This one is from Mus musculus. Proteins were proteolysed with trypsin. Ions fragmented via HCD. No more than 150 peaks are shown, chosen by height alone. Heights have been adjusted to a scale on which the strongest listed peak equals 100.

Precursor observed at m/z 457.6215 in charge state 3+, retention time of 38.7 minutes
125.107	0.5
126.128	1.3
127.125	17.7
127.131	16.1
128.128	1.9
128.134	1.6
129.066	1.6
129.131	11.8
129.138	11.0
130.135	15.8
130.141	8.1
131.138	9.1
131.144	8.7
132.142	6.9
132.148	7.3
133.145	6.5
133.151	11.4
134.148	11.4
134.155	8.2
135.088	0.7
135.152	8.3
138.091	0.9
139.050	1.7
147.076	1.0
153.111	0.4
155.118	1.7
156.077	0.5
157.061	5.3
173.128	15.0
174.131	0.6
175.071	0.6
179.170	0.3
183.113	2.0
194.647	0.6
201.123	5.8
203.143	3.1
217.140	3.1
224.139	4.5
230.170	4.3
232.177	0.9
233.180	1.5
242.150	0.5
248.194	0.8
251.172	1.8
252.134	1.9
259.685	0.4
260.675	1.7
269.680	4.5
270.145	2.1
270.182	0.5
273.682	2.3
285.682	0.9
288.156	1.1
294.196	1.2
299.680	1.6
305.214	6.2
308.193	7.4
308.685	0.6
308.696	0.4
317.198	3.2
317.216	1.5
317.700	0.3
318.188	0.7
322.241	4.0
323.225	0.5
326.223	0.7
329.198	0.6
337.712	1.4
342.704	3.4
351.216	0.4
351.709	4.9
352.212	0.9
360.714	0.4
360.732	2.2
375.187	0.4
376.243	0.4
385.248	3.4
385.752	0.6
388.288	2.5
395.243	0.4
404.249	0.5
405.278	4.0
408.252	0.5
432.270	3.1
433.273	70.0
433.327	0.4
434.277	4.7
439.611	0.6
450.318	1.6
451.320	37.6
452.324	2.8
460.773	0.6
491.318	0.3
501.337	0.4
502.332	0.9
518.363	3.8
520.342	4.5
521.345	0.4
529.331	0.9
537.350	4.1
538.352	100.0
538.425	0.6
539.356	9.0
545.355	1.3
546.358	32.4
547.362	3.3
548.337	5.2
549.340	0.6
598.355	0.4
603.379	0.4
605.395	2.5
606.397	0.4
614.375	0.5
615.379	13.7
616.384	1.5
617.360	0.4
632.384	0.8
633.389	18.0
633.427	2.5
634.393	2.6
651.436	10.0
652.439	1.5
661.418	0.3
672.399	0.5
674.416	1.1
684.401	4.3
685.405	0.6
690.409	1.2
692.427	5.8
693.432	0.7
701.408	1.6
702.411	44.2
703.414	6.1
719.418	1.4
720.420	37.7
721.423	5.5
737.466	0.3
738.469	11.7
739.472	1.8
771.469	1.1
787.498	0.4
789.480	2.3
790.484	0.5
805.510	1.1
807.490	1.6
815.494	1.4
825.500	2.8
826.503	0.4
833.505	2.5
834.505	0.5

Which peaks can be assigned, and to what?
y(1) +K[TMTpro] = 451.320, y(2) +S = 538.352, y(2)++ = 269.680, y(3) +L = 651.436, y(3)++ = 326.223, y(4) +S = 738.469, y(5) +S = 825.500, b(1) +[TMTpro]-Q = 433.273, b(2) +L = 546.358, b(3) +S = 633.389, b(4) +S = 720.420, b(5) +L = 833.505, y(2)-H2O = 520.342, y(2)-H2O++ = 260.675, y(3)-H2O = 633.427, y(3)-H2O++ = 317.216, y(4)-H2O++ = 360.732, y(5)-H2O = 807.490, y(5)-H2O++ = 404.249, b(2)-NH3 = 529.331, b(3)-H2O = 615.379, b(4)-H2O = 702.411, b(5)-H2O = 815.494, a(1) = 405.278, a(2) = 518.363, a(3) = 605.395, a(4) = 692.427, a(5) = 805.510, int SS-CO = 147.076, int SS-H2O = 157.061, int LS-CO = 173.128, int SS = 175.071, int LS-H2O = 183.113, int LS = 201.123, int LSS-H2O = 270.145, int LSS = 288.156, int SSLS = 375.187, cleaved tag = 305.214, tag reporter = 126.128, tag reporter = 127.125, tag reporter = 127.131, tag reporter = 128.128, tag reporter = 128.134, tag reporter = 129.131, tag reporter = 129.138, tag reporter = 130.135, tag reporter = 130.141, tag reporter = 131.138, tag reporter = 131.144, tag reporter = 132.142, tag reporter = 132.148, tag reporter = 133.145, tag reporter = 133.151, tag reporter = 134.148, tag reporter = 134.155, tag reporter = 135.152, int LS-CO isotope = 174.131, y(2)++ isotope = 270.182, b(1) isotope = 434.277, y(1) isotope = 452.324, y(2)-H2O isotope = 521.345, y(2) isotope = 539.356, b(2) isotope = 547.362, a(3) isotope = 606.397, b(3)-H2O isotope = 616.384, b(3) isotope = 634.393, y(3) isotope = 652.439, a(4) isotope = 693.432, b(4)-H2O isotope = 703.414, b(4) isotope = 721.423, y(4) isotope = 739.472, y(5) isotope = 826.503, b(5) isotope = 834.505

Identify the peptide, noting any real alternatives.
[TMTpro]-QLSSLSK[TMTpro]
P(correct): 0.99

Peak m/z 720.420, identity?
Peak at m/z 720.420, assigned b(4): the first 4 residues (QLSS), charge 1+.